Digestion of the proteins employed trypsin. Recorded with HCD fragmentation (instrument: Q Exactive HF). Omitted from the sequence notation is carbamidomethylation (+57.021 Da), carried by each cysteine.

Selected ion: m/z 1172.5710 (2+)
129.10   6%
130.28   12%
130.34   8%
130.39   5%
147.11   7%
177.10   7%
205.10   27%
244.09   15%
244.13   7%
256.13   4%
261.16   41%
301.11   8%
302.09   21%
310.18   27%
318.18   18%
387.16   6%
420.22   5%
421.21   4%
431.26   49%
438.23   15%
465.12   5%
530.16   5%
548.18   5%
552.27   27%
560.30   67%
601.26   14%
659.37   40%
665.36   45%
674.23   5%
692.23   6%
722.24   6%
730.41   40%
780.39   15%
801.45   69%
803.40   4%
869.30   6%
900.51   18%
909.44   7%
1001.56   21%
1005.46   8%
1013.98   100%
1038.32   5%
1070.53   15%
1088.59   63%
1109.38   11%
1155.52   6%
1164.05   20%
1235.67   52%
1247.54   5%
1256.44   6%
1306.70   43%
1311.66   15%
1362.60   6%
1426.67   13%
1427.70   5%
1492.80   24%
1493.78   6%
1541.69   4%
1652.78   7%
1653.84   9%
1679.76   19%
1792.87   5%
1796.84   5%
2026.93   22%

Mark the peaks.
129.10 is y1-H2O, 147.11 is y1, 177.10 is a2, 205.10 is b2, 256.13 is int. PAS, 310.18 is y2, 318.18 is b3, 387.16 is int. DDR, 421.21 is y3-NH3, 438.23 is y3, 552.27 is y4, 601.26 is int. PASMVD, 665.36 is y5, 780.39 is y6, 803.40 is b8, 909.44 is y7, 1005.46 is y17-NH3++, 1013.98 is y17++, 1070.53 is y18++, 1164.05 is prec-NH3++, 1311.66 is y10, 1679.76 is b15, 1792.87 is b16, 2026.93 is y17

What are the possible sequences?
GFIPASMVDDRFVEDLNQYK
How sure: secure

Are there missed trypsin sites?
Cleavage was missed after R11, for a total of 1.